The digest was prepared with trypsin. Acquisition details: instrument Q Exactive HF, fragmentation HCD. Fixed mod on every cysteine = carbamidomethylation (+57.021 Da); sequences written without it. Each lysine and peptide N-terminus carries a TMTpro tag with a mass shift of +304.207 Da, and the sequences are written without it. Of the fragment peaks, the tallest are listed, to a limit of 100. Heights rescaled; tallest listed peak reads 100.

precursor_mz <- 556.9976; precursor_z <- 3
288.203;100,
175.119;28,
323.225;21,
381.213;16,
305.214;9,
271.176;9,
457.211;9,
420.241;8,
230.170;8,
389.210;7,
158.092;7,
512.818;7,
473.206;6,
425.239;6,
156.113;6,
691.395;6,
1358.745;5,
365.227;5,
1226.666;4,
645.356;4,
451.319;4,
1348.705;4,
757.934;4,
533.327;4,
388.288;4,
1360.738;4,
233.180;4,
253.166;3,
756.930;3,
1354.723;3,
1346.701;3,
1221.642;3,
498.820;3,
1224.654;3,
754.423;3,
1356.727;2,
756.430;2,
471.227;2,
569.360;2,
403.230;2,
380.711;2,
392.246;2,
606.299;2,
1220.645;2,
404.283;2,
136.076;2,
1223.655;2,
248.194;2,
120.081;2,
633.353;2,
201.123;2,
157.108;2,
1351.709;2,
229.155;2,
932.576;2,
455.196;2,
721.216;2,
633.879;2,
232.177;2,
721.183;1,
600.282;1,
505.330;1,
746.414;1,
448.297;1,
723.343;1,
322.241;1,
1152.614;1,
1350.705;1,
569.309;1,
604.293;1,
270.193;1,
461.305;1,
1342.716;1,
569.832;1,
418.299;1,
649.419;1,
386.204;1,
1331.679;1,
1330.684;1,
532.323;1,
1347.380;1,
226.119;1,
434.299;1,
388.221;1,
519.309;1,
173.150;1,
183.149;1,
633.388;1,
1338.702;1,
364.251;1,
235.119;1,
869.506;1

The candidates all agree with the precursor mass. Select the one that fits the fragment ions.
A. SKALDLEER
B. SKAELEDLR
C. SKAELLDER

It is B, SKAELEDLR.

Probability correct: 99%
Fragment annotation:
  157.108 y1-H2O
  158.092 y1-NH3
  175.119 y1
  270.193 y2-H2O
  271.176 y2-NH3
  288.203 y2
  305.214 cleaved tag
  364.251 a1
  386.204 y3-NH3
  392.246 b1
  403.230 y3
  448.297 b3 2+
  512.818 b4 2+
  569.360 b5 2+
  633.388 internal-KAE
  633.879 b6 2+
  645.356 y5
  691.395 b7 2+